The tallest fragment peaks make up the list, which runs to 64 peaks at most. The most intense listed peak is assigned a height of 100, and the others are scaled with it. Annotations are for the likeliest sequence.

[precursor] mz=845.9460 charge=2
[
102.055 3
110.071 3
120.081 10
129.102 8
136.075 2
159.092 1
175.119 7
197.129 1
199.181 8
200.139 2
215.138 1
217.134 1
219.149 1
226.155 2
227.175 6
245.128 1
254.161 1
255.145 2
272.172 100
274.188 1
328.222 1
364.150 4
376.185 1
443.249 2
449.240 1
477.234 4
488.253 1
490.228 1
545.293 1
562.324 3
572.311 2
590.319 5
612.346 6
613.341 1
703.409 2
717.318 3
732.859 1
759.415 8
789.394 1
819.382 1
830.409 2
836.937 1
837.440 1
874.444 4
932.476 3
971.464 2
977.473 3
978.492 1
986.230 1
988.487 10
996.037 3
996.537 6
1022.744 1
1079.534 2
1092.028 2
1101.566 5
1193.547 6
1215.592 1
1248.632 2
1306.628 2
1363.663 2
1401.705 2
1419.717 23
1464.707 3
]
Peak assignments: 272.172 = y2; 1419.717 = b12; 988.487 = y8; 120.081 = imm F; 759.415 = y6; 199.181 = a2; 175.119 = y1; 612.346 = y5; 227.175 = b2; 590.319 = b5; 1101.566 = y9; 477.234 = LTDF internal; 364.150 = TDF internal; 874.444 = y7; 932.476 = b8; 562.324 = a5; 1464.707 = y12; 1248.632 = y10; 443.249 = b4; 1401.705 = b12-H2O; 1363.663 = y11; 1079.534 = b9; 255.145 = y2-NH3; 572.311 = b5-H2O; 226.155 = PK internal; 971.464 = y8-NH3; 703.409 = b6; 837.440 = precursor-NH3++; 732.859 = y12++; 488.253 = DFPK internal; 217.134 = FP-CO internal; 836.937 = precursor-H2O++; 490.228 = DFIN internal; 245.128 = FP internal; 197.129 = LT-H2O internal; 376.185 = DFI internal; 215.138 = LT internal; 789.394 = y13++; 328.222 = b3; 254.161 = y2-H2O
Ranking:
* LLTDFINDFPKDPR, very strong, 99%
Mods: none
Formula: C78H119N19O23
Mass error: +2.9 ppm
Backbone bonds with an ion: 11 of 13
Source protein: Tetratricopeptide TPR_2 repeat protein (Amuc_1240, B2URI0)
Protein's organism: Akkermansia muciniphila
Observed mass: 1689.877 Da
Order taken from the database: P10-D12

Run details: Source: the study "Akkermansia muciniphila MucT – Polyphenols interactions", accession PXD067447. The sample material stems from Akkermansia muciniphila ATCC BAA-835. Conditions of this sample: strain: MucT (ATCC BAA-835); material: cells; medium: basal medium; treatment: vehicle control; time: 12 h. Proteolysis: trypsin. How were the spectra acquired? On Orbitrap Exploris 480, using HCD.